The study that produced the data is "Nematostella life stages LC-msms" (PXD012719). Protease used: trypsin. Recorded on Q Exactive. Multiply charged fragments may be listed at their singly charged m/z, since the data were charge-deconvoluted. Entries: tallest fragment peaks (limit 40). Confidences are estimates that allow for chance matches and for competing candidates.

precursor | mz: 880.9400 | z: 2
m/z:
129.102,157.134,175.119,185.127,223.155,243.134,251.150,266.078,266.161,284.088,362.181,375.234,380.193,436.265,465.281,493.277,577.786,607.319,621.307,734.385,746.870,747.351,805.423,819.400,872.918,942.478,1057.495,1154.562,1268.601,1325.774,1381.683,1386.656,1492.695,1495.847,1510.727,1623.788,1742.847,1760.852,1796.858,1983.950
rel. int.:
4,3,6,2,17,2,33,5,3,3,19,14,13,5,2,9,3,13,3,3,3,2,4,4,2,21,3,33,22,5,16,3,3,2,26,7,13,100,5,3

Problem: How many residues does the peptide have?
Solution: Residues: 15.

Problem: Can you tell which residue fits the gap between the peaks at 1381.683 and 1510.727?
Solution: Subtraction gives 129.044, which matches the residue mass of glutamate (E) (129.043).

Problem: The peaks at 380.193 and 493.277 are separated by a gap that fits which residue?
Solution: The match is leucine or isoleucine (L/I): gap 113.084, residue mass 113.084.

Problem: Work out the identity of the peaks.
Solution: 251.150 [b2], 1154.562 [y10], 1510.727 [y13], 1268.601 [y11], 942.478 [y8], 362.181 [b3-H2O], 223.155 [a2], 1381.683 [y12], 375.234 [y3], 380.193 [b3], 607.319 [b5], 493.277 [b4], 175.119 [y1], 805.423 [y7], 819.400 [b7], 157.134 [int. AI-CO], 577.786 [y10++], 746.870 [y13-H2O++], 734.385 [y6], 1386.656 [b12], 621.307 [y5], 465.281 [a4], 243.134 [int. LE], 185.127 [int. AI], 747.351 [y13-NH3++]

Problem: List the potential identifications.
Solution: HLEINPDHAIMDSLR (0.99)

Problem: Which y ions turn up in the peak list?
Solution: y1, y3, y5, y6, y7, y8, y10, y11, y12 and y13.